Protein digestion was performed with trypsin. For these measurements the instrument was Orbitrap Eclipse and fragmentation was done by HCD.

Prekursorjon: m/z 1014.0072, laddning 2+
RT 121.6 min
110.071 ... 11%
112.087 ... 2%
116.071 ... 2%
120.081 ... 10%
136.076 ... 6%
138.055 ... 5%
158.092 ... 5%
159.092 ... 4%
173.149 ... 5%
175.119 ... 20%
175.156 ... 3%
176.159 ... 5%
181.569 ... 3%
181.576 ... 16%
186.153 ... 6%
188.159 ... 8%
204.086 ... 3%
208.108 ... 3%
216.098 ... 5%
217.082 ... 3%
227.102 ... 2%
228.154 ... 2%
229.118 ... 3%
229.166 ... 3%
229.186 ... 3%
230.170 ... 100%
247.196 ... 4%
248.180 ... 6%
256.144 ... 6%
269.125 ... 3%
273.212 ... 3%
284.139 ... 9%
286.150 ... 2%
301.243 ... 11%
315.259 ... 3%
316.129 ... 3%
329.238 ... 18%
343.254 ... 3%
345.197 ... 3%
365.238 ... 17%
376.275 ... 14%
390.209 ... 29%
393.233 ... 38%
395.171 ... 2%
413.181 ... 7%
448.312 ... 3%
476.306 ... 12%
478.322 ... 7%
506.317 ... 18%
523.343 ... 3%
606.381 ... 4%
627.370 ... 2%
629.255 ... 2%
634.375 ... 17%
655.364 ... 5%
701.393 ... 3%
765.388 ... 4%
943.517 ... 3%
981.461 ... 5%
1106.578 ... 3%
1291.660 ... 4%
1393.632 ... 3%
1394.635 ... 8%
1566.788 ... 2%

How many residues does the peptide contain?
Its length is 14 residues.

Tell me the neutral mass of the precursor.
2026.000 Da, found by subtracting 1.00728 from the m/z and multiplying the difference by 2.

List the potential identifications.
[+229.1629]-YIQPWESEFIDSQR
Assignment confidence: 99%

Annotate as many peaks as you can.
cleaved tag at 230.17; b1 at 393.23; y3 at 390.21; y1 at 175.12; b2 at 506.32; b3 at 634.38; a1 at 365.24; imm. F at 120.08; a2 at 478.32; int. PWE at 413.18; imm. Y at 136.08; y1-NH3 at 158.09; y8 at 981.46; imm. W at 159.09; y6 at 765.39; a3 at 606.38; y11 at 1393.63; int. PWESE at 629.26; y2-NH3 at 286.15; imm. R-NH3 at 112.09; int. PWE-H2O at 395.17

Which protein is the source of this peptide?
Pre-mRNA-processing-splicing factor 8 (Prpf8, Q99PV0), residues 1371 to 1384.

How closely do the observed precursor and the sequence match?
Theoretical m/z 1014.0072; mass error 0.0 ppm.

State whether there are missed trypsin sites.
No missed cleavages.

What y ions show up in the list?
y1, y3, y6, y8 and y11.